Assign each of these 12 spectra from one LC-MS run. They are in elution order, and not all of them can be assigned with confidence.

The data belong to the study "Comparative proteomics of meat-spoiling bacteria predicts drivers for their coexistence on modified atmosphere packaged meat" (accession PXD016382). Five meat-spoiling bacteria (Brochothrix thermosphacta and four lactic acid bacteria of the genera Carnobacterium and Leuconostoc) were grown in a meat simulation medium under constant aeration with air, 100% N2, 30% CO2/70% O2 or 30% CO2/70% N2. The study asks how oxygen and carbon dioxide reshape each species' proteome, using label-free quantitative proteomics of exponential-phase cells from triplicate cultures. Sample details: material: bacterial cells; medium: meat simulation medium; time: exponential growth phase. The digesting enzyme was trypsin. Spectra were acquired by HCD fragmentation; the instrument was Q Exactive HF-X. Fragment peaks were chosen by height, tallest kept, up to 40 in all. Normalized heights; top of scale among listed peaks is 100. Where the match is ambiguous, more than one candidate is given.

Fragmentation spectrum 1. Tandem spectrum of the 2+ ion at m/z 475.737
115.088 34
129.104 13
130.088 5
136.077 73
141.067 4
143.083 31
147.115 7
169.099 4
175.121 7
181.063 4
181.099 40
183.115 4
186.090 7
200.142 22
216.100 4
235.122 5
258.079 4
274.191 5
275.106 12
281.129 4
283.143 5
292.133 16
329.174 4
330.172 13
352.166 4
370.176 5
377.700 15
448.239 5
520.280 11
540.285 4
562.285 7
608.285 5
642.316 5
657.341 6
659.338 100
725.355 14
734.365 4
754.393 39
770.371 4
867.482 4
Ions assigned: 659.338 = y(6); 136.077 = imm Y; 292.133 = b(2); 330.172 = y(6)^2; 275.106 = b(2)-NH3; 562.285 = y(5); 186.090 = int(NA); 175.121 = y(1); 448.239 = y(4); 283.143 = int(PNA); 642.316 = y(6)-NH3; 770.371 = y(7)-NH3
Best candidate: YQPNAMAR, very high, 99%
Calculated monoisotopic mass: 949.4440 Da
Intensity explained: 45%
Residues whose order the peaks leave open: Y1-Q2, A5-A7

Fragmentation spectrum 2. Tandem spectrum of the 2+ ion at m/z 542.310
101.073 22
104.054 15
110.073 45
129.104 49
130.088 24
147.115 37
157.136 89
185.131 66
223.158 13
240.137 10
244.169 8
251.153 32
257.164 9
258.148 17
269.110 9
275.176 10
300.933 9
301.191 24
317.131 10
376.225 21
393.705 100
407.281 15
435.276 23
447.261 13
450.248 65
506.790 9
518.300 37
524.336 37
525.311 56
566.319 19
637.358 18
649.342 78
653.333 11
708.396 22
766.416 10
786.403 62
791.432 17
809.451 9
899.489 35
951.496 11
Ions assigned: 393.705 = y(7)^2; 157.136 = a(2); 649.342 = y(6); 185.131 = b(2); 450.248 = y(8)^2; 786.403 = y(7); 129.104 = y(1)-H2O; 110.073 = imm H; 147.115 = y(1); 518.300 = y(5); 899.489 = y(8); 251.153 = int(LH); 130.088 = y(1)-NH3; 435.276 = b(4); 101.073 = imm Q; 708.396 = b(7); 376.225 = y(3); 566.319 = b(5); 637.358 = b(6); 791.432 = b(8)-H2O; 258.148 = y(2)-NH3; 104.054 = imm M; 407.281 = a(4); 447.261 = y(4); 223.158 = int(LH-CO); 275.176 = y(2); 506.790 = y(9)^2; 257.164 = y(2)-H2O; 809.451 = b(8); 269.110 = int(HM)
Best candidate: AILHMAATQK, very high, 99%
Calculated monoisotopic mass: 1082.5906 Da
Intensity explained: 84%
Residues whose order the peaks leave open: none

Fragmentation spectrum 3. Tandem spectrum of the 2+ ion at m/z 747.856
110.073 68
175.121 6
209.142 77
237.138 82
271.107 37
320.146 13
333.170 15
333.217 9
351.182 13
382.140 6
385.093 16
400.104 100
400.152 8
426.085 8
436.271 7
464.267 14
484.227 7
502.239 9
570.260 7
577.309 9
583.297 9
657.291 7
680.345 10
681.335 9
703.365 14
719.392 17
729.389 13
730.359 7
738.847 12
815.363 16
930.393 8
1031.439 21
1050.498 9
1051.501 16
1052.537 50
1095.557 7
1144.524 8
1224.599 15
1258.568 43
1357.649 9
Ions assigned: 237.138 = b(2); 209.142 = a(2); 110.073 = imm H; 1258.568 = y(12); 271.107 = y(2); 1031.439 = y(10); 815.363 = y(8); 1224.599 = b(12); 333.170 = b(3)-H2O; 464.267 = b(4); 351.182 = b(3); 738.847 = precursor-H2O^2; 680.345 = b(6); 1357.649 = y(13); 681.335 = b(13)^2; 400.152 = y(3); 930.393 = y(9); 1144.524 = y(11); 657.291 = y(6); 436.271 = a(4); 570.260 = y(5); 1095.557 = b(11); 382.140 = y(3)-H2O
Best candidate: HVNITDGTSGIEHD, very high, 99%
Calculated monoisotopic mass: 1493.6746 Da
Intensity explained: 62%
Residues whose order the peaks leave open: G7-T8, G10-I11

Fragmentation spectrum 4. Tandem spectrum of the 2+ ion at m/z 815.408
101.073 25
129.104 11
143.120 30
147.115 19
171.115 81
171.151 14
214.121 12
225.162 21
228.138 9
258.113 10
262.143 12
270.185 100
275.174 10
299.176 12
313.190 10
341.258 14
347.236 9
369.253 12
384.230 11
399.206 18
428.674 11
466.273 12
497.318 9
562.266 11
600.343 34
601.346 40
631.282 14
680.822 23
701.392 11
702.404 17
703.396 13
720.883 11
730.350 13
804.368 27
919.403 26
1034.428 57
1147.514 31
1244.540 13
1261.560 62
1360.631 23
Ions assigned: 270.185 = b(3); 171.115 = b(2); 1261.560 = y(11); 1034.428 = y(9); 1147.514 = y(10); 143.120 = a(2); 804.368 = y(7); 919.403 = y(8); 101.073 = imm Q; 1360.631 = y(12); 680.822 = y(12)^2; 147.115 = y(1); 399.206 = y(3); 341.258 = a(4); 631.282 = y(11)^2; 730.350 = y(13)^2; 1244.540 = y(11)-NH3; 466.273 = b(5)-NH3; 262.143 = y(2); 214.121 = int(VN); 369.253 = b(4); 129.104 = y(1)-H2O; 384.230 = int(AVVN); 562.266 = y(4); 313.190 = int(VVN); 228.138 = int(NL)
Best candidate: VAVVNLDDGGQYHDK, very high, 99%
Calculated monoisotopic mass: 1628.7794 Da
Intensity explained: 75%
Residues whose order the peaks leave open: V1-A2, G9-Q11

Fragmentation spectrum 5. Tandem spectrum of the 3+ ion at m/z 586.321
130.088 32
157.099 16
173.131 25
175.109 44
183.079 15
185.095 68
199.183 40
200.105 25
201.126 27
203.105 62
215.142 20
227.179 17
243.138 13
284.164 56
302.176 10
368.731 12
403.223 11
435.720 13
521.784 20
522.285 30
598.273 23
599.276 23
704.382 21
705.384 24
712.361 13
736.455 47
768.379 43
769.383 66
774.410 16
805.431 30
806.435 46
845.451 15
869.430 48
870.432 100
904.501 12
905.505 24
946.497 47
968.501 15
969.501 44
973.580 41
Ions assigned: 736.455 = y(6); 215.142 = a(2); 243.138 = b(2); 368.731 = y(6)^2
Best candidate: IEQYTEGTVPLHTLR, low, 60% or something else, low, 40%

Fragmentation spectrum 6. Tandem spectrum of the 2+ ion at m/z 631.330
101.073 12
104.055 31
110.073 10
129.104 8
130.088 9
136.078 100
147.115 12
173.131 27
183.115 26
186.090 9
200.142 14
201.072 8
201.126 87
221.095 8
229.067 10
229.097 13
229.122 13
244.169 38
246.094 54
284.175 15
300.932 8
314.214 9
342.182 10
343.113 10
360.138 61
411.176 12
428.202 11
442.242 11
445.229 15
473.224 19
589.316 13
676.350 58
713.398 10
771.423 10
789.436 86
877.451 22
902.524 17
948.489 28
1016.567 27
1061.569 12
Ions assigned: 789.436 = y(7); 360.138 = b(3); 676.350 = y(6); 246.094 = b(2); 104.055 = imm M; 1016.567 = y(9); 473.224 = b(4); 902.524 = y(8); 445.229 = a(4); 284.175 = y(2); 589.316 = y(5); 229.097 = int(NN); 147.115 = y(1); 442.242 = y(4); 342.182 = int(NNI); 110.073 = imm H; 229.067 = b(2)-NH3; 771.423 = y(7)-H2O; 343.113 = b(3)-NH3; 130.088 = y(1)-NH3; 129.104 = y(1)-H2O
Best candidate: MNNIISFGTHK, very high, 99%
Calculated monoisotopic mass: 1260.6285 Da
Intensity explained: 52%
Residues whose order the peaks leave open: M1-N2, G8-T9
Likely co-fragmented peptide: SIIASADQSLTR [z=2] - 201.126 = b(2); 314.214 = b(3); 877.451 = y(8); 948.489 = y(9); 1061.569 = y(10)

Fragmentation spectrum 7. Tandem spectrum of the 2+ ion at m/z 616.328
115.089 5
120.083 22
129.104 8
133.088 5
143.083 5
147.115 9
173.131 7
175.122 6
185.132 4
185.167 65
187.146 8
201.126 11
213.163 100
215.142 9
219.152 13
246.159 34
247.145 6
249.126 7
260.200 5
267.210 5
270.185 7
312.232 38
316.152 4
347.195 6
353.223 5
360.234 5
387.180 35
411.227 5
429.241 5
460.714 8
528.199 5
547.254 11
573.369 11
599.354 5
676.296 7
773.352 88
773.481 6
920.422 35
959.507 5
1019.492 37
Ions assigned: 213.163 = b(2); 773.352 = y(7); 185.167 = a(2); 312.232 = b(3); 1019.492 = y(9); 387.180 = y(7)^2; 920.422 = y(8); 246.159 = y(2); 120.083 = imm F; 219.152 = int(VF-CO); 547.254 = y(5); 460.714 = y(8)^2; 676.296 = y(6); 175.122 = y(1); 247.145 = int(VF); 528.199 = int(PEGED); 360.234 = int(IVF)
Best candidate: VIVFPEGEDAR, very high, 99%
Calculated monoisotopic mass: 1230.6245 Da
Intensity explained: 78%
Residues whose order the peaks leave open: V1-I2, G7-D9

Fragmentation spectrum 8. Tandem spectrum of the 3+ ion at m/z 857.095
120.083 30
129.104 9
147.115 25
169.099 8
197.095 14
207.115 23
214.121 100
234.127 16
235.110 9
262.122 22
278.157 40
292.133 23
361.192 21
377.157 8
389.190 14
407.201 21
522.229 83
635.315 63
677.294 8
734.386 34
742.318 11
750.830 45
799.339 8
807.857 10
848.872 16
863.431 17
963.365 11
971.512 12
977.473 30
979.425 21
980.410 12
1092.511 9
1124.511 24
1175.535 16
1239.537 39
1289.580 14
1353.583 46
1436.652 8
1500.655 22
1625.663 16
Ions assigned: 120.083 = imm F; 147.115 = y(1); 292.133 = b(3); 207.115 = a(2); 971.512 = y(8); 235.110 = b(2)
Best candidate: SFGLQATISNTSNNYGPYQHIEK, low, 60% or something else, low, 40%

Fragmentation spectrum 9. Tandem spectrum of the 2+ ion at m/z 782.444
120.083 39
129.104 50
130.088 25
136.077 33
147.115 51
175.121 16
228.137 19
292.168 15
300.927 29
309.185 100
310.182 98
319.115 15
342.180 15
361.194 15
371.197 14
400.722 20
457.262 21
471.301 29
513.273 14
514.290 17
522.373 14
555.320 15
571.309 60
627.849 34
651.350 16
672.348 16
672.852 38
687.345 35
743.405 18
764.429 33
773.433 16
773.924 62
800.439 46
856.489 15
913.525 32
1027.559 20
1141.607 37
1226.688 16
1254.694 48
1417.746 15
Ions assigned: 310.182 = y(2); 773.924 = precursor-NH3^2; 571.309 = b(11)^2; 147.115 = y(1); 129.104 = y(1)-H2O; 1254.694 = b(12); 800.439 = b(8); 1141.607 = b(11); 687.345 = b(7); 627.849 = b(12)^2; 764.429 = y(6); 136.077 = imm Y; 913.525 = b(9); 130.088 = y(1)-NH3; 457.262 = b(9)^2; 1027.559 = b(10); 400.722 = b(8)^2; 228.137 = int(LN); 514.290 = b(10)^2; 651.350 = y(5); 773.433 = precursor-H2O^2; 1417.746 = b(13); 342.180 = int(LNN); 292.168 = y(2)-H2O
Best candidate: RDASASVILNNLYK, high, 90%
Calculated monoisotopic mass: 1562.8417 Da
Intensity explained: 67%
Residues whose order the peaks leave open: R1-V7

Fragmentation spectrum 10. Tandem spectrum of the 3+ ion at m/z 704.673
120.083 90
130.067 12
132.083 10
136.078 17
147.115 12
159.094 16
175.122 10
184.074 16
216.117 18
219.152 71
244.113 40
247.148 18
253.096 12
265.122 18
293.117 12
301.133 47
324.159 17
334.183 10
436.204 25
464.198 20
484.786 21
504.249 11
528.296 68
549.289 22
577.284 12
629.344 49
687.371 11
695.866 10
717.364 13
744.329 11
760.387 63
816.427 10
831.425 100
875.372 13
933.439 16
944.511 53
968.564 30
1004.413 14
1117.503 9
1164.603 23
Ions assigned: 120.083 = imm F; 219.152 = a(2); 244.113 = y(4)-NH3^2; 247.148 = b(2); 136.078 = imm Y; 933.439 = y(15)^2; 159.094 = imm W; 717.364 = y(6); 147.115 = y(1); 504.249 = y(4); 816.427 = y(7)
Best candidate: FVNYWMHNGFVNVNNEK, high, 90%
Calculated monoisotopic mass: 2110.9683 Da
Intensity explained: 30%
Residues whose order the peaks leave open: F1-V2, N3-F10, N12-V13, N14-E16
Likely co-fragmented peptide: GWGYLAMTPGQAR [z=2] - 175.122 = y(1); 301.133 = b(3); 464.198 = b(4); 528.296 = y(5); 577.284 = b(5); 629.344 = y(6); 760.387 = y(7); 831.425 = y(8); 944.511 = y(9); 1164.603 = y(11)

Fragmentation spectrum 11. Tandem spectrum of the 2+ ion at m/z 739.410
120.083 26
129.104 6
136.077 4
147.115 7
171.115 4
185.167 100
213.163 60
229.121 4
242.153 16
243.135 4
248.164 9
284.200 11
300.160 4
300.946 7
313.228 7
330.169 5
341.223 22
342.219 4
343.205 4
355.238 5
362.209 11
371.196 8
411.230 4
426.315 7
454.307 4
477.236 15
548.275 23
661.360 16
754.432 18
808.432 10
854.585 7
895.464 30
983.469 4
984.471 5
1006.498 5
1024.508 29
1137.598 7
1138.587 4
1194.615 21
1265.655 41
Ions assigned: 185.167 = a(2); 213.163 = b(2); 1265.655 = y(12); 895.464 = y(8); 1024.508 = y(9); 120.083 = imm F; 548.275 = y(5); 341.223 = b(4); 1194.615 = y(11); 242.153 = int(IAG); 661.360 = y(6); 477.236 = y(4); 362.209 = y(3); 284.200 = b(3); 808.432 = y(7); 248.164 = y(2); 371.196 = int(AGLE); 147.115 = y(1); 313.228 = a(4); 1137.598 = y(10); 426.315 = a(5); 129.104 = y(1)-H2O; 1006.498 = y(9)-H2O; 330.169 = int(LES); 355.238 = int(IAGL); 243.135 = int(LE); 300.160 = int(GLE); 171.115 = int(GL); 454.307 = b(5)
Best candidate: VIAGLESFLADNTK, very high, 99%
Calculated monoisotopic mass: 1476.7824 Da
Intensity explained: 89%
Residues whose order the peaks leave open: V1-I2

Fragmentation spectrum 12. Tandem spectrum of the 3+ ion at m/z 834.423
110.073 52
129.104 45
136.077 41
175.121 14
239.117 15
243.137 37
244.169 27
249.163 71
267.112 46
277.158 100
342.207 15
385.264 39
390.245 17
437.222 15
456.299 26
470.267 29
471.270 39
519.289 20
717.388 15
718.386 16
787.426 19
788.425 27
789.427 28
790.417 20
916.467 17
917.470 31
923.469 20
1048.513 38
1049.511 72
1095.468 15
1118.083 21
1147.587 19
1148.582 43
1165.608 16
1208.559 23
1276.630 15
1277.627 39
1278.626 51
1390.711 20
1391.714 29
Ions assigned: 110.073 = imm H; 267.112 = b(2); 129.104 = y(1)-H2O; 1148.582 = y(9)-NH3; 1208.559 = b(11); 1118.083 = y(19)^2; 923.469 = y(7); 1147.587 = y(9)-H2O; 1165.608 = y(9); 437.222 = b(4); 239.117 = a(2); 1095.468 = b(10)
Best candidate: HEGILEDEDGIKELFMELQQK, high, 90%
Calculated monoisotopic mass: 2500.2156 Da
Intensity explained: 27%
Protein: Aldehyde-alcohol dehydrogenase (adhE, A0AB35G039)
Residues whose order the peaks leave open: H1-E2, G3-I4, L5-G10, E13-L14, F15-K21
Likely co-fragmented peptide: YLIEVMEAEMAPIR [z=2] - 175.121 = y(1); 277.158 = b(2); 385.264 = y(3); 390.245 = b(3); 456.299 = y(4); 519.289 = b(4); 787.426 = y(7); 916.467 = y(8)